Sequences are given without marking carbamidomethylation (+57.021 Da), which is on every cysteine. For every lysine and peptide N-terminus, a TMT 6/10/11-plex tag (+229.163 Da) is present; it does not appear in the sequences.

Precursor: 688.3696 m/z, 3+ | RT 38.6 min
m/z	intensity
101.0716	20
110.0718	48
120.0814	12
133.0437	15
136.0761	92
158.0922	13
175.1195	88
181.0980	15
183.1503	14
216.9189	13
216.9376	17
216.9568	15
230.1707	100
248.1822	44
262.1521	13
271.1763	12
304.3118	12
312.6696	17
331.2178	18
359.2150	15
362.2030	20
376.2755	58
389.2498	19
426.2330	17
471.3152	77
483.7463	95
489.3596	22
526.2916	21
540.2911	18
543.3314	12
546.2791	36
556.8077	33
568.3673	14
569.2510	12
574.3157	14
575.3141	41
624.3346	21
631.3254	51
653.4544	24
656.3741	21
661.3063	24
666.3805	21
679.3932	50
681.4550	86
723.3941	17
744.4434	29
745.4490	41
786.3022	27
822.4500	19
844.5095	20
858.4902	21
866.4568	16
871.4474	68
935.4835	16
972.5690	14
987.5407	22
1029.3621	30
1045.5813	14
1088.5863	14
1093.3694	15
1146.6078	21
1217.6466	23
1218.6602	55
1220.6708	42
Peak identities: 175.12: y1, 546.28: y4, 661.31: y5, 871.45: y7, 359.22: b1, 624.33: b3, 312.67: b3++, 723.39: b4, 362.20: b4++, 426.23: b5++, 483.75: b6++, 540.29: b7++, 158.09: y1-NH3, 331.22: a1, 101.07: imm. Q, 110.07: imm. H, 120.08: imm. F, 230.17: intact tag
Best candidate: EQHVQDIIPIN[Deamidated]SHFR (confidence 99%)
Explained intensity: 34%
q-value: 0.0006
Protein match: Inositol polyphosphate 5-phosphatase OCRL (Ocrl, D3ZGS3)
Position in protein: 52-66
Neutral mass: 2062.087 Da
Residues the ladder does not order: Q2-H3, P9-I10, S12-F14

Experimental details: Sampled organism(s): Rattus norvegicus. Experimental condition: material: adenohypophysis; multiplexed conditions: negative control and GnRH (gonadorelin) treated. Proteins were cut into peptides with trypsin. Acquisition: HCD on Q Exactive HF.